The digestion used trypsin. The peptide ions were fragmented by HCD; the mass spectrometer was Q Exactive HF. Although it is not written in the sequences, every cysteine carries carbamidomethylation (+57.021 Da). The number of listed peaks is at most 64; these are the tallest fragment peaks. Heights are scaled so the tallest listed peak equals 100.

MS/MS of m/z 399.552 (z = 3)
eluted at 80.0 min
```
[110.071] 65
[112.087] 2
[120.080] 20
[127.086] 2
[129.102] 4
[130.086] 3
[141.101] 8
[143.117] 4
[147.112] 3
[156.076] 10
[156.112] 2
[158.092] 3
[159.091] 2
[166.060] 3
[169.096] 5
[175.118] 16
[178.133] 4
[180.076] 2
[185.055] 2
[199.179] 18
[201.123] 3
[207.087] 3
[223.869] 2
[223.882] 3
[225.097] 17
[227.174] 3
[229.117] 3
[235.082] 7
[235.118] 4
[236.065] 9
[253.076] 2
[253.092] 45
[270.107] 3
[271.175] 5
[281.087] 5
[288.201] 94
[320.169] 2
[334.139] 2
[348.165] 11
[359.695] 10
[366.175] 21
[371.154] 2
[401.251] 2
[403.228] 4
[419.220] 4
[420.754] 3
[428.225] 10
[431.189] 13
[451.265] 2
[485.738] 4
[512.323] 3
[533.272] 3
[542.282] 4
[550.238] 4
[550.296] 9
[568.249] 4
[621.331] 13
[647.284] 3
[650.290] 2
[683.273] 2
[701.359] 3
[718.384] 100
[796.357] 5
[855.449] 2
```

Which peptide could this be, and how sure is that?
LLDHPAFDLR (0.99)

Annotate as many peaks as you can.
110.071 Imm-H, 112.087 Imm-R-NH3, 120.080 Imm-F, 141.101 int(PA-CO), 158.092 y1-NH3, 169.096 int(PA), 175.118 y1, 199.179 a2, 201.123 int(LD-CO), 225.097 int(DH-CO), 227.174 b2, 229.117 int(LD), 235.118 int(HP), 253.092 int(DH), 271.175 y2-NH3, 288.201 y2, 334.139 int(AFD), 359.695 y6++, 366.175 int(LDH), 403.228 y3, 419.220 y7-H2O++, 428.225 y7++, 431.189 int(PAFD), 485.738 y8++, 533.272 y4-NH3, 542.282 y9++, 550.296 y4, 621.331 y5, 701.359 y6-NH3, 718.384 y6, 855.449 y7

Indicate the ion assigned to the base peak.
The ion y6 accounts for m/z 718.384: the last 6 residues (PAFDLR), charge 1+.

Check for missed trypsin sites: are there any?
No site was missed.

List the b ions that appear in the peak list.
b2.

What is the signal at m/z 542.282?
m/z 542.282 is labelled y9++, which refers to the last 9 residues (LDHPAFDLR), charge 2+.